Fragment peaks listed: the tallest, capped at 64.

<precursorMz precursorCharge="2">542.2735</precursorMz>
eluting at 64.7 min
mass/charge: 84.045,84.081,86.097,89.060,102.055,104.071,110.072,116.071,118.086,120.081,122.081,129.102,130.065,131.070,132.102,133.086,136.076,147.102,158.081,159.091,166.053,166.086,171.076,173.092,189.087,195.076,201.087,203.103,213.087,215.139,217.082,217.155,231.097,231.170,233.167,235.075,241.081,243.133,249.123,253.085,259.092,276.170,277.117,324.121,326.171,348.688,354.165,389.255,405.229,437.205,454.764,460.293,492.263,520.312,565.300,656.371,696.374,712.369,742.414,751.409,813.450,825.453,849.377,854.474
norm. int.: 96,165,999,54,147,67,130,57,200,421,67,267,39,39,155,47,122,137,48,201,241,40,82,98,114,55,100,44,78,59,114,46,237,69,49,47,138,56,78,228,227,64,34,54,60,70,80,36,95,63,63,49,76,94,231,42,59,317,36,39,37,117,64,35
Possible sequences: {"EEIFKIASM(ox)": "99%"}
Elemental formula: C48H78N10O16S
Theoretical neutral mass: 1082.5318 Da
Mass error: +0.6 ppm
Intensity explained: 57%
Bond coverage: 7 of 8
Protein match: Vacuolar protein sorting-associated protein 16 homolog (VPS16, Q9H269)
Residues: 335-343
Order not shown by the fragments: none
Ion assignments: imm L/I at 86.097, imm F at 120.081, y6 at 712.369, y1 at 166.053, a2 at 231.097, y5 at 565.300, y2 at 253.085, b2 at 259.092, imm K-17 at 84.081, a1 at 102.055, b2-18 at 241.081, y7 at 825.453, y2-64 at 189.087, imm E-18 at 84.045, b3-18 at 354.165, internal-FK at 276.170, y4 at 437.205, internal-EI-28 at 215.139, internal-EI at 243.133, y3 at 324.121, internal-FKIA at 460.293, y2-18 at 235.075, b7-18 at 813.450, internal-IFK at 389.255, b6-18 at 742.414

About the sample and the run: Sampled organism(s): Homo sapiens. Sample details: strain: HMy2.C1R transfected with HLA-B*40:02; material: B lymphoblastoid cells; extract: HLA class I-bound peptides (W6/32 immunoaffinity, acid elution). Proteolytic digestion was not part of the sample preparation. The instrument in this experiment was Q Exactive; ions were fragmented by HCD.